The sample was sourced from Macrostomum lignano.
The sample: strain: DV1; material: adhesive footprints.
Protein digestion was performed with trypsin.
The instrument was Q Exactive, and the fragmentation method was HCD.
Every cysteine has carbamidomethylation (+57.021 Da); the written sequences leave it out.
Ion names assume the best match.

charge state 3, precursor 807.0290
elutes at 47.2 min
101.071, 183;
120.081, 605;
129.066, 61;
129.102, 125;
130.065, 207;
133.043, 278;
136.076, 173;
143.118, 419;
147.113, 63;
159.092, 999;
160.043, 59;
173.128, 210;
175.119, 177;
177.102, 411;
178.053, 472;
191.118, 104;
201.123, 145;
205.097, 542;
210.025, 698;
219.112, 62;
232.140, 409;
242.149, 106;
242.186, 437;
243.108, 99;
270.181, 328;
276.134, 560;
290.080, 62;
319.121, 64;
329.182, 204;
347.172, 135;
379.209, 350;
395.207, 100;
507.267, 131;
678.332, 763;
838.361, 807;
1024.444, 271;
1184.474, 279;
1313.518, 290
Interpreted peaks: 101.071 = imm. Q | 120.081 = imm. F | 129.066 = int AG | 133.043 = imm. C(cam) | 159.092 = imm. W | 173.128 = int SI-CO | 175.119 = y1 | 177.102 = a2 | 191.118 = int FA-CO | 201.123 = int SI | 205.097 = b2 | 219.112 = int FA | 232.140 = y2 | 242.149 = int LQ | 243.108 = int QN | 276.134 = b3 | 290.080 = int EC | 347.172 = int AFAG | 379.209 = y3 | 507.267 = y4 | 678.332 = y6 | 838.361 = y7 | 1024.444 = y8 | 1184.474 = y9 | 1313.518 = y10
Peptide: GFAFAGLQNSIECWCGNQFGR, 0.98
Formula: C106H151N31O31S2
Mass error: +0.7 ppm
Share of listed intensity explained: 71%
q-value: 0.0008
Observed mass: 2418.065 Da
Order not fixed by the main ion series: G1-F2, F4-I11, G16-N17